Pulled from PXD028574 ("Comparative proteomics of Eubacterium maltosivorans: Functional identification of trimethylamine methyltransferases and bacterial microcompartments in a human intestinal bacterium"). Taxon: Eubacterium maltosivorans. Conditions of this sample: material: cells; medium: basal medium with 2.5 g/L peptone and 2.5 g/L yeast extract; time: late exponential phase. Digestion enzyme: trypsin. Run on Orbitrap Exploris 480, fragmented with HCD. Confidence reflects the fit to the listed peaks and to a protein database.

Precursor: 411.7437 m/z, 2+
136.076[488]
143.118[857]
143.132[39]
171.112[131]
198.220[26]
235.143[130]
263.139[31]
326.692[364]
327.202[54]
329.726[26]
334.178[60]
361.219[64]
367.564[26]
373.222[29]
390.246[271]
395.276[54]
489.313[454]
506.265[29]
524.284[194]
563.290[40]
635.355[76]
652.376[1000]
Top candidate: GIYVSRK
Reliability: good, 90%
Calculated mass: 821.4759 Da
Precursor mass error: -3.8 ppm
Matched intensity: 88%
Protein match: S-ribosylhomocysteine lyase (CPZ25_007310, A0A4P9C6U7)
Order not fixed by the main ion series: G1-I2, S5-K7
Peaks accounted for:
136.076[488] = imm(Y)
143.118[857] = a2+
143.132[39] = none
171.112[131] = b2+
198.220[26] = none
235.143[130] = internal YV-CO
263.139[31] = internal YV
326.692[364] = y5++
327.202[54] = none
329.726[26] = none
334.178[60] = b3+
361.219[64] = none
367.564[26] = none
373.222[29] = y3-NH3+
390.246[271] = y3+
395.276[54] = none
489.313[454] = y4+
506.265[29] = none
524.284[194] = none
563.290[40] = none
635.355[76] = y5-NH3+
652.376[1000] = y5+